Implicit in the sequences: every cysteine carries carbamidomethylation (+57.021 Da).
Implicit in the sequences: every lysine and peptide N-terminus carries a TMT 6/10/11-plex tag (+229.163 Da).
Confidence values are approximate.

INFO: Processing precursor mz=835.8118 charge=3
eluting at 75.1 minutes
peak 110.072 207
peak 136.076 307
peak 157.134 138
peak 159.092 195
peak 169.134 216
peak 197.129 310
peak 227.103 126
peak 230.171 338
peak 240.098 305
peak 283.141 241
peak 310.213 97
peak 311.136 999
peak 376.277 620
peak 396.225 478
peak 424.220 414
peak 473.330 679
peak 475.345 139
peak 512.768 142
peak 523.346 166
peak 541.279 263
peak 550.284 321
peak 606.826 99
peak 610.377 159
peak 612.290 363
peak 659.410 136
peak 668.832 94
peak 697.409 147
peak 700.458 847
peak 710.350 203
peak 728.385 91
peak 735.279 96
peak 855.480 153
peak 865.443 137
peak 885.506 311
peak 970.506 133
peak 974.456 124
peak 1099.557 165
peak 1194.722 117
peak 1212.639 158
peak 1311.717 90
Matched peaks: y1 +K at 376.277, y2 +P at 473.330, y3 +W at 659.410, y5 +PE at 885.506, y8 +PVL at 1194.722, b9 at 1099.557, b9++ at 550.284, b10 +L at 1212.639, b10++ at 606.826, b11 +V at 1311.717, b8-H2O++ at 512.768, b9-H2O++ at 541.279, LVP internal at 310.213, immonium H at 110.072, immonium W at 159.092, cleaved tag at 230.171
Best match: THTLSDGTGLVPVLPEWPK, probability 0.90
Modified residues: only the fixed ones
Molecular formula: C110[13C]8H187N25[15N]2O32
Calculated mass: 2504.4045 Da
Mass error: +3.6 ppm
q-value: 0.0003
Organism: Oreochromis niloticus
Residues whose order the peaks leave open: T1-G9, P12-L14, P15-E16

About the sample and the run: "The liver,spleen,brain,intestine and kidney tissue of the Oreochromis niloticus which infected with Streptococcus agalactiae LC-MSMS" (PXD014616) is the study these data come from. The origin of the sample is Oreochromis niloticus niloticus. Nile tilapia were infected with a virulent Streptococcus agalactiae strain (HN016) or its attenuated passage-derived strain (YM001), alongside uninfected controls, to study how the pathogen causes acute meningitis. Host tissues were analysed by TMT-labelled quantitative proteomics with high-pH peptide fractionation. Sample details: fraction: 5. Enzyme used for proteolysis: trypsin. Mass spectrometer Q Exactive, fragmentation HCD.